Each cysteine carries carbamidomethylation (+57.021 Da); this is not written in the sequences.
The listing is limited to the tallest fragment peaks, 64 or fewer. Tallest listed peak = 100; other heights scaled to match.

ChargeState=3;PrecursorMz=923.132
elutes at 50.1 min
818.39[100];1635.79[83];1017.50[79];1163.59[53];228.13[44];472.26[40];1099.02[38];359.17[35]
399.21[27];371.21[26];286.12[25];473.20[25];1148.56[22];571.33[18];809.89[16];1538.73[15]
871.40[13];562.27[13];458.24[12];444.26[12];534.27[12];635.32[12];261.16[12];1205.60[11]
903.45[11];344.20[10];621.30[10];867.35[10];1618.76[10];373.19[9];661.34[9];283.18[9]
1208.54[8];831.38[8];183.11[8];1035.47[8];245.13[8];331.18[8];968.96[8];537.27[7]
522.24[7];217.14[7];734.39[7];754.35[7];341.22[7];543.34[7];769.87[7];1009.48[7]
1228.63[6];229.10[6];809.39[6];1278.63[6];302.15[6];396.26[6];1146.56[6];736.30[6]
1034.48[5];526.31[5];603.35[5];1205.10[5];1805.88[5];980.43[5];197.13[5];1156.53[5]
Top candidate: GAVMIVYPMGLPPYDPIRMEFENK, probability 99%
PTMs: none
Bonds covered: 13 of 23
Source protein: Cilia- and flagella-associated protein 298 (CFAP298, P57076)
Protein positions: 148-171
Taxon: Homo sapiens
Assignments: y2 (261.16), y4 (537.27), y9 (1163.59), y10 (1278.63), y12 (1538.73), y12(2+) (769.87), y13 (1635.79), y13(2+) (818.39), y15 (1805.88), y15(2+) (903.45), y16(2+) (968.96), y17(2+) (1017.50), y18(2+) (1099.02), y19(2+) (1148.56), y20(2+) (1205.10), b3 (228.13), b4 (359.17), b5 (472.26), b6 (571.33), b7 (734.39), y9-NH3 (1146.56), y13-NH3 (1618.76), y13-H2O(2+) (809.39), y13-NH3(2+) (809.89), a4 (331.18), a5 (444.26), a6 (543.34), internal MI-CO (217.14), internal PM (229.10), internal MI (245.13), internal PMG (286.12), internal AVM (302.15), internal VMI (344.20), internal PMGL (399.21), internal PPYD (473.20), y20(2+)+i (1205.60)

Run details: This sample is of Homo sapiens origin. Conditions of this sample: run type: fraction series; material: cell lysate tryptic digest; method: 2D SCX-RP UHPLC-MS/MS, short gradients; fraction: SCX 100 mM salt step. Peptides were generated by digestion with trypsin. Peptides were fragmented with HCD.